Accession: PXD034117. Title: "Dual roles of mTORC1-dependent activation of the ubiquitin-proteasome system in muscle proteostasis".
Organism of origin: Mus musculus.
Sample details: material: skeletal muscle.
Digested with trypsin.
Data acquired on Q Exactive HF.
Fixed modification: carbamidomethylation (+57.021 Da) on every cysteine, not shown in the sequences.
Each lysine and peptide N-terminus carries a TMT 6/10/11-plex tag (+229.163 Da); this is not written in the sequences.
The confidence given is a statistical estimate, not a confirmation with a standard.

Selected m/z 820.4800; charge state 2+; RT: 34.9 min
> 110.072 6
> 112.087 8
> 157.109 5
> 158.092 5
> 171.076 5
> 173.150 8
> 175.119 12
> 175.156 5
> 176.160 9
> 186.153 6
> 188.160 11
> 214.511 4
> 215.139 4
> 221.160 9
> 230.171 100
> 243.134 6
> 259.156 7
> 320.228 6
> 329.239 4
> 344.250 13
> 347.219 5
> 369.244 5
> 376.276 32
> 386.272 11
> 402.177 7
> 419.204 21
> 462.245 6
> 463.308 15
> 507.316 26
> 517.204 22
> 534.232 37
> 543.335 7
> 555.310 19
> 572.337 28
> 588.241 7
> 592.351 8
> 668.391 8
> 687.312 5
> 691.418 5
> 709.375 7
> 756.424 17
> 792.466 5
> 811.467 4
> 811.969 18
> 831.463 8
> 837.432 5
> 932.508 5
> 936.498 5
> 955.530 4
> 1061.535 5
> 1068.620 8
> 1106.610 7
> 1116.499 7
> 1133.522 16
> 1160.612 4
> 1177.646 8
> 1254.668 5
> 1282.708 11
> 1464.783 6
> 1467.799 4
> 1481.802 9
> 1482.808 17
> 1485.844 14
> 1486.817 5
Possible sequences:
1) RADLYTVESK (prob. 99%)
Modifications: only the fixed ones
Molecular formula: C67[13C]8H124N16[15N]2O22
Calculated mass: 1638.9347 Da
Error: +6.6 ppm
Matched intensity: 43%
Precursor neutral mass: 1638.945 Da
Order not shown by the fragments: A2-D3
What each peak is: 230.171 = intact tag; 376.276 = y1; 572.337 = b3; 555.310 = b3-NH3; 811.969 = parent-NH3++; 463.308 = y2; 386.272 = b1; 112.087 = R-NH3 immonium; 1068.620 = y7; 831.463 = b5-NH3; 1177.646 = b8; 668.391 = b4-NH3; 592.351 = y3; 1254.668 = y9; 932.508 = b6-NH3; 792.466 = y5; 691.418 = y4; 955.530 = y6; 1160.612 = b8-NH3; 811.467 = parent-H2O++